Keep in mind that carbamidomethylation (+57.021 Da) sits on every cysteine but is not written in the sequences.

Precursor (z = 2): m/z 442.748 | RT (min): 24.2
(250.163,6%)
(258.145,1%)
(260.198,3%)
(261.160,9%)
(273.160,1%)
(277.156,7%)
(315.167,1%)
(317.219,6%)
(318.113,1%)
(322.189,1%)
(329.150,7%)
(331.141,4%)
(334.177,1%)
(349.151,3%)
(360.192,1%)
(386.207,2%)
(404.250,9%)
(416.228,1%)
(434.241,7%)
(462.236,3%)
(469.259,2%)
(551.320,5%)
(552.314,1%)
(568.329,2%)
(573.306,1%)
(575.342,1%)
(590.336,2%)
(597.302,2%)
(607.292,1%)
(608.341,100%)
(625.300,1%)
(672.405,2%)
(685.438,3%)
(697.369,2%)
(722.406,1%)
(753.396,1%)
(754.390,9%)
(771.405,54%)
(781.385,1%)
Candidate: LYGFSGLK [99%]
Mods: none; Elemental formula: C43H65N9O11; Calculated monoisotopic mass: 883.4804 Da; Matched intensity: 74%; Backbone bonds with an ion: 6 of 7; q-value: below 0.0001; Protein: Large ribosomal subunit assembly factor BipA (typA, Q1D6Z7); Species: Myxococcus xanthus; Residues whose order the peaks leave open: L7-K8
Fragment matches: 258.145 [internal SGL]; 260.198 [y2]; 277.156 [b2]; 317.219 [y3]; 334.177 [b3]; 349.151 [internal GFSG]; 386.207 [y7²⁺]; 404.250 [y4]; 551.320 [y5]; 590.336 [y6-H2O]; 597.302 [a6]; 607.292 [b6-H2O]; 608.341 [y6]; 625.300 [b6]; 753.396 [y7-H2O]; 771.405 [y7]
Looks chimeric with: MGEVFFR (2+, m/z 443.22): 318.113 [b3]; 322.189 [y2]; 469.259 [y3]; 568.329 [y4]; 697.369 [y5]; 754.390 [y6]

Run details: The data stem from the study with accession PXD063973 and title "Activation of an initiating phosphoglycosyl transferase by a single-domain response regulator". The sample material stems from Myxococcus xanthus DK 1622. Conditions of this sample: strain: DK1622 background; material: cells. enzyme=trypsin. Instrument and fragmentation method: Orbitrap Exploris 480, HCD.